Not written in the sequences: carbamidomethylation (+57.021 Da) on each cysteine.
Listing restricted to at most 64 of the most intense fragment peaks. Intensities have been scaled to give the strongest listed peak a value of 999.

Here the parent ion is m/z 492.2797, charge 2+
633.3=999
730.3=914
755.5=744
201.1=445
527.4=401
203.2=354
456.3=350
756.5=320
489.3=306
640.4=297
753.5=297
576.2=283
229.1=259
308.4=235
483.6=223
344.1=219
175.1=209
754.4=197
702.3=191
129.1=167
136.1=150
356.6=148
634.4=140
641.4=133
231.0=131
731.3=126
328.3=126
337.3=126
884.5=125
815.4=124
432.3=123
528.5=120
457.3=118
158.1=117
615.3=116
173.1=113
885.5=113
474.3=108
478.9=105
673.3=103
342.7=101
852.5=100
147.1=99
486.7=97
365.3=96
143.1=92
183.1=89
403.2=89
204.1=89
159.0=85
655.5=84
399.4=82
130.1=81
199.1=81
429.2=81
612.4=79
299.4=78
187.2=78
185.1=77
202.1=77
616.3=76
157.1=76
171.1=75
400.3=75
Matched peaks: 157.1: y1-H2O; 158.1: y1-NH3; 175.1: y1; 201.1: a2; 229.1: b2; 344.1: b3; 429.2: a4; 456.3: y4; 527.4: y5; 528.5: y5 13C; 640.4: y6; 641.4: y6 13C; 755.5: y7; 756.5: y7 13C; 884.5: y8
Suggested sequence: VEDIAPLAR (firm)
Chemical formula: C43H74N12O14; Calculated mass: 982.5447 Da; Mass error: +0.1 ppm; Intensity explained: 33%; Bond coverage: 6 of 8; Observed mass: 982.545 Da

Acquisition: enzyme=trypsin. Mass spectrometer: Orbitrap Fusion. Fragmentation method: HCD. Fragment masses are of low resolution, good to about 0.5 m/z.